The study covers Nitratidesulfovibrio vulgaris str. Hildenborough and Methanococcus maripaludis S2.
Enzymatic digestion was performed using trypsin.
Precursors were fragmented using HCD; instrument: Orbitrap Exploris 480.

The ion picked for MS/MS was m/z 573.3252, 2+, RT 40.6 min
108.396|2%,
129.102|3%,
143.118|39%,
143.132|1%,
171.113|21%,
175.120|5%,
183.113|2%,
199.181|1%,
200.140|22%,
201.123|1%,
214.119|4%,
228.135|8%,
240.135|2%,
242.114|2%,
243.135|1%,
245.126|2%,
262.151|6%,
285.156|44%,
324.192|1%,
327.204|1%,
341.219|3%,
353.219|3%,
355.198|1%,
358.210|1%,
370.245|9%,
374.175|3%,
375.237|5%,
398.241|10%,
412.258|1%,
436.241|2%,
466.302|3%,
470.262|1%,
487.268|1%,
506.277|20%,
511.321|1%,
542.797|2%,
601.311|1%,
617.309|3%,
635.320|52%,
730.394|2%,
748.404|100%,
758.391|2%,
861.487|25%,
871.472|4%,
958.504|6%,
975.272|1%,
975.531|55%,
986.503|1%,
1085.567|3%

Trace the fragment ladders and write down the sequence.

Precursor neutral mass is 1144.636 Da (m/z 573.3252, charge state 2+).

Here is the y series, read from the C-terminus and starting from water plus a proton (19.018):
y1 175.120: +156.102 = R
y2 262.151: +87.031 = S
y3 375.237: +113.086 = L/I
y4 506.277: +131.040 = M
y5 635.320: +129.043 = E
y6 748.404: +113.084 = L/I
y7 861.487: +113.083 = L/I
y8 975.531: +114.044 = N
Beyond the last y ion, up to the whole peptide (MH+): 170.11 = possibly A + V, or G + L/I (order not shown)

b series, read from the N-terminus, starting from a proton (1.007):
b2 171.113: +170.106 = possibly A + V, or G + L/I (order not shown)
b3 285.156: +114.043 = N
b4 398.241: +113.085 = L/I
b5 511.321: +113.080 = L/I

Together the steps give <gap 170.106>NLLEMLSR, with each open stretch written as its mass. Each L may be isoleucine.

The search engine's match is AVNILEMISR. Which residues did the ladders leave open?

170.106 = AV (calculated 170.106)
Peptide mass: 1144.627 Da (calculated).

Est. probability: 0.99
Identified fragments: a2 143.12, b2 171.11, y1 175.12, IS-H2O internal 183.11, NI-CO internal 200.14, IS internal 201.12, VN internal 214.12, NI internal 228.14, LE internal 243.14, y2-NH3 245.13, y2 262.15, b3 285.16, VNI internal 327.20, NIL internal 341.22, y3-NH3 358.21, a4 370.25, LEM internal 374.18, y3 375.24, b4 398.24, NILE internal 470.26, y4 506.28, b5 511.32, y5-H2O 617.31, y5 635.32, y6-H2O 730.39, y6 748.40, y7 861.49, y8-NH3 958.50, y8 975.53